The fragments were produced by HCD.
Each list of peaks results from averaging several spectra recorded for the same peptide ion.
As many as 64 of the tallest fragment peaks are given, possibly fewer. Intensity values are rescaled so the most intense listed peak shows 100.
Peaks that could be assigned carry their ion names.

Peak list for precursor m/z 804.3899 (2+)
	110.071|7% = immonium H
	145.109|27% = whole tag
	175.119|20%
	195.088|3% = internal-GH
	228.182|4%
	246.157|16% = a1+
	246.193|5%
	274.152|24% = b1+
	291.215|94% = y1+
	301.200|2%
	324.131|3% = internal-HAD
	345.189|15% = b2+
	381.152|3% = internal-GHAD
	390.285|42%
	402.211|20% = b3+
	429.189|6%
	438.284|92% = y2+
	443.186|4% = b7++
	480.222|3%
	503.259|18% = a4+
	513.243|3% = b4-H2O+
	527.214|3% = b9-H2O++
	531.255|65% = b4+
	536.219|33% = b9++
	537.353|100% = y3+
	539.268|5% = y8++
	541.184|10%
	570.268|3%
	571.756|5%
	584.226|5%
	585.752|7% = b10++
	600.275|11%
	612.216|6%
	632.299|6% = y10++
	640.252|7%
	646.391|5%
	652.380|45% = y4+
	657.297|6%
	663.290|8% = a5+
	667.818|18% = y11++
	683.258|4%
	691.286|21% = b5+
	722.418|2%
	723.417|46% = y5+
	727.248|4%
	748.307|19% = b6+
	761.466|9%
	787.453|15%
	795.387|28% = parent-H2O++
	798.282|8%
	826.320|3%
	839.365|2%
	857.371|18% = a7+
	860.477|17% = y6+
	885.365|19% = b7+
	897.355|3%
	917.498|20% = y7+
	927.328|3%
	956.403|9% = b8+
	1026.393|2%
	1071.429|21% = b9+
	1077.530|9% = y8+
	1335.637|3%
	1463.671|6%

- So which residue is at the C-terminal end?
  The residue is lysine (K).

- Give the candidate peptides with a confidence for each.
  [+144.1021]-EAGEC[+57.0215]GHADVFK[+144.1021], probability 99%

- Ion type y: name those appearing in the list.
  y1, y2, y3, y4, y5, y6, y7, y8, y10 and y11.